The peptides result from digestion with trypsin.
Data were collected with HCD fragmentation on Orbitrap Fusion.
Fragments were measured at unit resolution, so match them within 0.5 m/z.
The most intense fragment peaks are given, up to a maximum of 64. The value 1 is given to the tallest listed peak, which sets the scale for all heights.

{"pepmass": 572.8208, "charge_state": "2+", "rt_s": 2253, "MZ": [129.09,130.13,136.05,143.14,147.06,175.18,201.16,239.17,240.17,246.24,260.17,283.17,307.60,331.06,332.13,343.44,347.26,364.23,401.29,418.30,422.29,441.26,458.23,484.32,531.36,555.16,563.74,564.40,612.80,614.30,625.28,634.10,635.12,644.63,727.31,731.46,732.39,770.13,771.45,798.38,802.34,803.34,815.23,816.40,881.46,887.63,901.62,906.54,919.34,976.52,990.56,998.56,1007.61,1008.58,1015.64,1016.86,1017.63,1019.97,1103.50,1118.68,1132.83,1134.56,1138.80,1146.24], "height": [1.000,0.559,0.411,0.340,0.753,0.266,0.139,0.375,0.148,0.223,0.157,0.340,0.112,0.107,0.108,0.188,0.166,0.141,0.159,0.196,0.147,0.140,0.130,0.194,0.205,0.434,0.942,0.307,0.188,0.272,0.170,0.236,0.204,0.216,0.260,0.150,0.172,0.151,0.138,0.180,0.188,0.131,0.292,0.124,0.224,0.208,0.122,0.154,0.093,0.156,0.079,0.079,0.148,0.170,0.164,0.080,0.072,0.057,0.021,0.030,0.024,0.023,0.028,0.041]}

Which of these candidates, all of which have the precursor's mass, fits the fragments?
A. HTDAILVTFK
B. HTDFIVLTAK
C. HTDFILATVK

HTDFILATVK (C).

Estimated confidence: confident, 99%
Peak labels: 129.09 is y(1)-H2O, 147.06 is y(1), 239.17 is b(2), 246.24 is y(2), 347.26 is y(3), 364.23 is b(6)++, 401.29 is y(4)-NH3, 418.30 is y(4), 531.36 is y(5), 563.74 is precursor-H2O++, 614.30 is b(5), 727.31 is b(6), 798.38 is b(7), 881.46 is b(8)-H2O, 906.54 is y(8), 990.56 is y(9)-NH3, 998.56 is b(9), 1007.61 is y(9)